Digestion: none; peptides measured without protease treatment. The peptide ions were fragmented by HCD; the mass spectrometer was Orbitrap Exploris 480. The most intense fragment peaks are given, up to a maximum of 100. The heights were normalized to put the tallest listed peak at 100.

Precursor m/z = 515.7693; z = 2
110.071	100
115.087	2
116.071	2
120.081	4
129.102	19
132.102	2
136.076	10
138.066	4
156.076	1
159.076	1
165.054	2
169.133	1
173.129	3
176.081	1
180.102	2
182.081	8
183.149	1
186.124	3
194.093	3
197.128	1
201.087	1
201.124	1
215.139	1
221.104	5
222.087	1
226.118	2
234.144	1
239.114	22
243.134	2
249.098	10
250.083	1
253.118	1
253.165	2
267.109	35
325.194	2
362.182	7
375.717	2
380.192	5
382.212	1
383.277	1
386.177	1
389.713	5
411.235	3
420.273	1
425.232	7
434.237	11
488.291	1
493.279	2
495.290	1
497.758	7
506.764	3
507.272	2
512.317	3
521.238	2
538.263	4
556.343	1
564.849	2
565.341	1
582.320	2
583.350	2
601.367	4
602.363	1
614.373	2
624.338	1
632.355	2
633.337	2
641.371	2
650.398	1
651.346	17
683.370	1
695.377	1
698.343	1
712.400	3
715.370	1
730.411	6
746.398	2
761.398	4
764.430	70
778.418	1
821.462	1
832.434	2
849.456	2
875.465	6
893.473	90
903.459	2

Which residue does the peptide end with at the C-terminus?
Y (tyrosine).

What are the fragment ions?
182.081  y1
253.118  y2
538.263  y4
651.346  y5
764.430  y6
893.473  y7
267.109  b2
380.192  b3
493.279  b4
325.194  b5++
778.418  b6
389.713  b6++
849.456  b7
425.232  b7++
521.238  y4-NH3
633.337  y5-H2O
875.465  y7-H2O
249.098  b2-H2O
362.182  b3-H2O
632.355  b5-NH3
761.398  b6-NH3
832.434  b7-NH3
239.114  a2
821.462  a7
506.764  precursor-H2O++
201.087  internal-EA
215.139  internal-EI-CO
243.134  internal-EI
383.277  internal-ILR
512.317  internal-EILR
110.071  imm(H)
136.076  imm(Y)

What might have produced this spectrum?
- HEILREAY (99%)

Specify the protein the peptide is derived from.
COP9 signalosome complex subunit 6 (COPS6, Q7L5N1, Homo sapiens), residues 254 to 261.